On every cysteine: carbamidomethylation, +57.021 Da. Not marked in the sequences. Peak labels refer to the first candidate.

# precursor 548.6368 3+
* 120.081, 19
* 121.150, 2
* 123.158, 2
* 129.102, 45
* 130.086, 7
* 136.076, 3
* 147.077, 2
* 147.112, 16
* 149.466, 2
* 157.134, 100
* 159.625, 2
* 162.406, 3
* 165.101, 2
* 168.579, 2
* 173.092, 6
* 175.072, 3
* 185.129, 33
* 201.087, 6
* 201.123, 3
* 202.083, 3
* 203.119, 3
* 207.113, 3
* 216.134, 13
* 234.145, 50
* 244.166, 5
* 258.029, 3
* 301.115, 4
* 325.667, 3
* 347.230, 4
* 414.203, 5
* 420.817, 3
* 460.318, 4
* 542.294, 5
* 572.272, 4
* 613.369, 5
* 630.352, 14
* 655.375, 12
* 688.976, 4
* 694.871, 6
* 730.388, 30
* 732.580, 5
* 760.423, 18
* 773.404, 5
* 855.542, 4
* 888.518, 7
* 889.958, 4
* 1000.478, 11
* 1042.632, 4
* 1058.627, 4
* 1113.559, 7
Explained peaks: y1+ 147.11, y2+ 234.15, y3+ 347.23, y4+ 460.32, y7+ 760.42, y8+ 888.52, y10+ 1058.63, y12++ 630.35, y13++ 694.87, y14++ 730.39, b2+ 185.13, y1-H2O+ 129.10, y1-NH3+ 130.09, y2-H2O+ 216.13, a2+ 157.13, int AE-CO 173.09, int AE 201.09, int IS 201.12, int NS 202.08, int GNE 301.12
Leading candidate: ALAENSGIKGNELISK
ID confidence: high
Mods: none; Molecular formula: C70H122N20O25; Precursor neutral mass: 1642.889 Da; Order not fixed by the main ion series: A1-L2, N5-S6, G7-I8, G10-E12

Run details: The sample under study is from Salmo salar. Conditions of this sample: material: skin mucus; time: 7 weeks of feeding. Protease: trypsin. Fragmentation by HCD; spectra measured on Q Exactive.